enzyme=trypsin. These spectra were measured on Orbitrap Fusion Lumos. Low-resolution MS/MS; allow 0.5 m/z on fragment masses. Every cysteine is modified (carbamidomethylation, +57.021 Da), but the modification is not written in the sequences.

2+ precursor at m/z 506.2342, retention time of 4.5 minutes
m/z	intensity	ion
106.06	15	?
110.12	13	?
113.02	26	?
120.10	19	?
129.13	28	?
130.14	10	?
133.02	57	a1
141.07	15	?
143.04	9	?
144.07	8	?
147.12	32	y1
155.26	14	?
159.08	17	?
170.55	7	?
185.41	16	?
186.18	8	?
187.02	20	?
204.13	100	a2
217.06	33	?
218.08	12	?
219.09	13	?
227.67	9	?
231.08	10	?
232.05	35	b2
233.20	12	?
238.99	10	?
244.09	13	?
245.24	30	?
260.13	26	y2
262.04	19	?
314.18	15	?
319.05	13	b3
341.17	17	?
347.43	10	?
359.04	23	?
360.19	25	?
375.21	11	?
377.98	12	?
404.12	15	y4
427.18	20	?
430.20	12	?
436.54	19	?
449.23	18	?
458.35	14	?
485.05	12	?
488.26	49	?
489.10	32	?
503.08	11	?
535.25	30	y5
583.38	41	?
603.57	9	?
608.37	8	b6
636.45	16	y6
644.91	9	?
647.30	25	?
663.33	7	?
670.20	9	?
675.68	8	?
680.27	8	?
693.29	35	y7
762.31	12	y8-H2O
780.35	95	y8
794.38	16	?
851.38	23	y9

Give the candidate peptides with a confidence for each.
{"CASGTMGSIK": "99%"}

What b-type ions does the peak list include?
b2, b3 and b6.

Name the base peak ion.
The m/z 204.13 peak is a2, meaning the first 2 residues (CA), charge 1+, minus CO.

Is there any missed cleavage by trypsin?
There are none.

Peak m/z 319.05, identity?
That peak, m/z 319.05, is b3: the first 3 residues (CAS), charge 1+.